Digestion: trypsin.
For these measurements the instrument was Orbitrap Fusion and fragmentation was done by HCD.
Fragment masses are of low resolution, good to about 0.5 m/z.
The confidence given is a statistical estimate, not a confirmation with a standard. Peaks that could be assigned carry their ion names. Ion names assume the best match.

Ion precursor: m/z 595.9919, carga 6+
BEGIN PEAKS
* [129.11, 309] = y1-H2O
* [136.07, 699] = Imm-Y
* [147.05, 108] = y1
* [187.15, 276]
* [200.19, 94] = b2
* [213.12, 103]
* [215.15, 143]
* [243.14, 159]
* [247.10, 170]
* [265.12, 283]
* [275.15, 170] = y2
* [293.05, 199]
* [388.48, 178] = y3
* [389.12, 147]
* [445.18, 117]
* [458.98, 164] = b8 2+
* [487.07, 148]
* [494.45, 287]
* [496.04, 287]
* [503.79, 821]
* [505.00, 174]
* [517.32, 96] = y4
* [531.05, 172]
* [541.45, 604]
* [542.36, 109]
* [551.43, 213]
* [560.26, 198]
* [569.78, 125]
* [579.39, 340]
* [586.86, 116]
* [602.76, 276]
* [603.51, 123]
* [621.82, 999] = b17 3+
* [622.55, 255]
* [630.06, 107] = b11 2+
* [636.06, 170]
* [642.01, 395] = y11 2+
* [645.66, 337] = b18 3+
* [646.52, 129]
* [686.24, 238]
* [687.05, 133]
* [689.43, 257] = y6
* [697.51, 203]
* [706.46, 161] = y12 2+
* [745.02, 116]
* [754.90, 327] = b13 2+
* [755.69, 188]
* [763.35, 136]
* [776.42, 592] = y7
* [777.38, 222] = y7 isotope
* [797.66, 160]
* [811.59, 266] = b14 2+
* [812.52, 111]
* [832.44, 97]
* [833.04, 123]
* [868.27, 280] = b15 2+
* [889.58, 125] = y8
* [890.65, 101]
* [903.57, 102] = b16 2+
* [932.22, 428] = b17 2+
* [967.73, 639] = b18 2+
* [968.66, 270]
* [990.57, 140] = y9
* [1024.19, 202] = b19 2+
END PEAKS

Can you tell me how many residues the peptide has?
Residues: 32.

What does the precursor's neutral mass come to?
It is 3569.908 Da, since (m/z − 1.00728) × 6 gives that value.

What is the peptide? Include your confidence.
AKHVLTEHVDQLHLLAGALLEYETLSGDEIKK
Reliability: secure